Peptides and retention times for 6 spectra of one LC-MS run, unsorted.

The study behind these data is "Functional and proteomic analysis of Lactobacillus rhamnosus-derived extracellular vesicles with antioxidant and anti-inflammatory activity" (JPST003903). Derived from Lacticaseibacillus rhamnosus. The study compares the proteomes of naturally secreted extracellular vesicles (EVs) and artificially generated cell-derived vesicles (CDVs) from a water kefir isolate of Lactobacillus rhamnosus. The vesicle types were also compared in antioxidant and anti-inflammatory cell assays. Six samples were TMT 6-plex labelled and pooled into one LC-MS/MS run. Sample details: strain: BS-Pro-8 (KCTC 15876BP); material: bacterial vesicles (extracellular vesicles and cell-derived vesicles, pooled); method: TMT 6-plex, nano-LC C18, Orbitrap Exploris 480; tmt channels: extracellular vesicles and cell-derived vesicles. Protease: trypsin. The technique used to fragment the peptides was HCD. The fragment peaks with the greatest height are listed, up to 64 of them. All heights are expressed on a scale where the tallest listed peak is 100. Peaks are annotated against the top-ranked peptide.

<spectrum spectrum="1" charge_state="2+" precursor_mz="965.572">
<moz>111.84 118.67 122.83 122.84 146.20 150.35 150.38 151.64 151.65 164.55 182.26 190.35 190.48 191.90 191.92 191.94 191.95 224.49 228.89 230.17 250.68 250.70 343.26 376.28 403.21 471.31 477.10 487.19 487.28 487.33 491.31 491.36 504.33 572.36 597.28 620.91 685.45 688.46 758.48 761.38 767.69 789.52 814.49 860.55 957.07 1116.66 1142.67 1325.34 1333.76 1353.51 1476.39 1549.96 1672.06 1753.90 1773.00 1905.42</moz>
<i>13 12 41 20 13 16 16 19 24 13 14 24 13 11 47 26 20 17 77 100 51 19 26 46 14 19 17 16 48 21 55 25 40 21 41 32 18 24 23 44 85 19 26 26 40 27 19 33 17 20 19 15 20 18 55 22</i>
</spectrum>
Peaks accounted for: whole tag (230.17); b1 (343.26); y1 (376.28); b2 (471.31); y2 (504.33); b3 (572.36); b4 (685.45); y4 (688.46); y5 (789.52); b5 (814.49); y6 (860.55); precursor-NH3++ (957.07); y8 (1116.66)
Possible identities:
1. [TMT6plex]-LQTLEQQATAIQK[TMT6plex] (99%)
RT (min): 114.0

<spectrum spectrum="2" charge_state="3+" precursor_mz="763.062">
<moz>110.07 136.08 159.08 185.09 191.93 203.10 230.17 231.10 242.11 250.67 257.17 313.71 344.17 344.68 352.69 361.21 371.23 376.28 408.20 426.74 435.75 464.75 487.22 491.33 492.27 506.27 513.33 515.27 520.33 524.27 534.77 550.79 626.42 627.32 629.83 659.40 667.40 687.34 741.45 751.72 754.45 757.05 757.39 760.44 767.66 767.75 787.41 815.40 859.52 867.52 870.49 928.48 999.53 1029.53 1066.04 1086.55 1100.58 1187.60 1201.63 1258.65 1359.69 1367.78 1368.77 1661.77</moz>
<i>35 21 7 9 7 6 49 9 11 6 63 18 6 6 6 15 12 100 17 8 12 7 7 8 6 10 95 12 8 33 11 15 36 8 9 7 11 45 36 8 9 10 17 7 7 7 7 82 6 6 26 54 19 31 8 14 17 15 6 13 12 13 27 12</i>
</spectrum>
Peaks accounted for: imm(H) (110.07); imm(Y) (136.08); internal-TG (159.08); internal-TT-H2O (185.09); internal-TT (203.10); whole tag (230.17); internal-TE (231.10); y2++ (257.17); y3++ (313.71); b1 (361.21); y4++ (371.23); y1 (376.28); y5-H2O++ (426.74); y5++ (435.75); b2-H2O (506.27); y2 (513.33); b2 (524.27); y7++ (550.79); y3 (626.42); y9++ (629.83); b3 (687.34); y4 (741.45); precursor-H2O+++ (757.05); precursor-H2O+++ isotope (757.39); a4 (787.41); b4 (815.40); y5 (870.49); b5 (928.48); y6 (999.53); b6 (1029.53); b7 (1086.55); y7 (1100.58); b8 (1187.60); y8 (1201.63); y9 (1258.65); y10 (1359.69); b12 (1661.77)
Possible identities:
1. [TMT6plex]-MYYQLTGTTEEDLHK[TMT6plex] (99%)
Likely also present: [TMT6plex]-STIQTVFGSK[TMT6plex] (2+), giving y3 (520.33); b4 (659.40); y4 (667.40); b5 (760.44); y6 (867.52)
RT (min): 102.6

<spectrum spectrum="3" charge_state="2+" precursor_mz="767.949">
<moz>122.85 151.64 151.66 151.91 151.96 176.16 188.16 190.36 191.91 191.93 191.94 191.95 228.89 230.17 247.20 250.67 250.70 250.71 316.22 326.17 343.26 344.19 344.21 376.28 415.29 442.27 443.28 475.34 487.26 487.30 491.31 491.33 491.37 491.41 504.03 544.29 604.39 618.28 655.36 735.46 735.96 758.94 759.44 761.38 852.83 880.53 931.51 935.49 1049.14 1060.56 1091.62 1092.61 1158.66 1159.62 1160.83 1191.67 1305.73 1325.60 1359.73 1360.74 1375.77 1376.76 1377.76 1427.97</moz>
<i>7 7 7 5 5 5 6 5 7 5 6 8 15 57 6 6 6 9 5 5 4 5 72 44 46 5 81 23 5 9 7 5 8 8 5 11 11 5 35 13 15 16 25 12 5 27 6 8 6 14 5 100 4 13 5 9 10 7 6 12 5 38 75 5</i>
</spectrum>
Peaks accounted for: whole tag (230.17); a1 (316.22); internal-PDI (326.17); b1 (344.21); y1 (376.28); a2 (415.29); b2 (443.28); y2 (475.34); y3 (604.39); internal-PDIYE (618.28); b4 (655.36); precursor-H2O++ (758.94); precursor-NH3++ (759.44); y5 (880.53); b6 (931.51); b7 (1060.56); y7 (1092.61); b8 (1159.62)
Possible identities:
1. [TMT6plex]-NVPDIYEVK[TMT6plex] (99%)
RT (min): 102.4

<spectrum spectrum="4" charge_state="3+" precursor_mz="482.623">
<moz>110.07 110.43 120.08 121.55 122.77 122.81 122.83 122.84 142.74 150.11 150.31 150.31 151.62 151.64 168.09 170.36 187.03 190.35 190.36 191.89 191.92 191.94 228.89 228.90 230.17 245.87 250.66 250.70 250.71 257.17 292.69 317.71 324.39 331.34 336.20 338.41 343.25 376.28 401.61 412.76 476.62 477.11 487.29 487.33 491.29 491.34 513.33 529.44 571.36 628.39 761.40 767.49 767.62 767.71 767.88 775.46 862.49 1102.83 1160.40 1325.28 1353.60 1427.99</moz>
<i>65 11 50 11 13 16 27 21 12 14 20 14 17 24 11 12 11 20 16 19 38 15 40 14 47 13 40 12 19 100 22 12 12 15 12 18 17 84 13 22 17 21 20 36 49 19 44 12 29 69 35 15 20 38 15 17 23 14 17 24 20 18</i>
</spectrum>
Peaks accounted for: imm(H) (110.07); imm(F) (120.08); whole tag (230.17); y2++ (257.17); y3++ (292.69); y4++ (336.20); b1 (343.25); y1 (376.28); precursor-H2O+++ (476.62); y2 (513.33); b3 (571.36); b4 (628.39); b5 (775.46); b6 (862.49)
Possible identities:
1. [TMT6plex]-LIDGFSAHK[TMT6plex] (99%)
RT (min): 85.9

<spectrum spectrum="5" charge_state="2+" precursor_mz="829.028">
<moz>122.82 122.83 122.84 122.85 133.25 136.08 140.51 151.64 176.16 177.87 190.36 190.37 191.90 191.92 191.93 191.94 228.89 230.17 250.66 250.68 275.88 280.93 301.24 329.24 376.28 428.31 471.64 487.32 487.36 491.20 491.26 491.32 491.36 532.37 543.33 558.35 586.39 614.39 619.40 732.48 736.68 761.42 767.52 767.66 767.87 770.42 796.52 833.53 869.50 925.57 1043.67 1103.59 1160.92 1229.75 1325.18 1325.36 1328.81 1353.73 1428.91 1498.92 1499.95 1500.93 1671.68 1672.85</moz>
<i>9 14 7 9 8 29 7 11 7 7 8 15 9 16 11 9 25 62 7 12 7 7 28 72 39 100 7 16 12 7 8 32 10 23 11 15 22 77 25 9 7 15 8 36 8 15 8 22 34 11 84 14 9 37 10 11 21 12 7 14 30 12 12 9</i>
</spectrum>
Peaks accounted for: whole tag (230.17); a1 (301.24); b1 (329.24); y1 (376.28); b2 (428.31); y3 (532.37); a3 (586.39); b3 (614.39); y4 (619.40); y5 (732.48); y6 (833.53); b6 (925.57); y8 (1043.67); y9 (1229.75); y10 (1328.81)
Possible identities:
1. [TMT6plex]-VVWPLTISGVK[TMT6plex] (99%)
RT (min): 144.6

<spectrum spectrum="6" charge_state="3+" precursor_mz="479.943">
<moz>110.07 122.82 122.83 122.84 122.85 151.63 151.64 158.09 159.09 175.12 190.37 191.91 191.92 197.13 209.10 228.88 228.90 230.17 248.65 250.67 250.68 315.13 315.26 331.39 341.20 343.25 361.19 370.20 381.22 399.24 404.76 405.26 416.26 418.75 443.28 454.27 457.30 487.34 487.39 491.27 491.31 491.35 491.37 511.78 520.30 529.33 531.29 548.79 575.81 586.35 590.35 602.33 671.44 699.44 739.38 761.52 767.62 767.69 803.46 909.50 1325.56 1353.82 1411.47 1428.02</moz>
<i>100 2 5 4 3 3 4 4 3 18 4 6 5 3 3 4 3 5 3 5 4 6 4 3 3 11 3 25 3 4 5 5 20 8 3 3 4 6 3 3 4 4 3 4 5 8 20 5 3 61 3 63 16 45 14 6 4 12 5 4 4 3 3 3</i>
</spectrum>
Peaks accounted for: imm(H) (110.07); y1-NH3 (158.09); imm(W) (159.09); y1 (175.12); internal-HA (209.10); whole tag (230.17); internal-ADQ (315.13); a1 (315.26); b1 (343.25); y6-H2O++ (361.19); y6++ (370.20); y3-NH3 (399.24); y3 (416.26); b5++ (418.75); b6++ (454.27); b7++ (511.78); b2 (529.33); y4 (531.29); b8++ (575.81); b3 (586.35); y5 (602.33); a4 (671.44); b4 (699.44); y6 (739.38); y8 (909.50)
Possible identities:
1. [TMT6plex]-LWGLHADQIR (99%)
RT (min): 92.1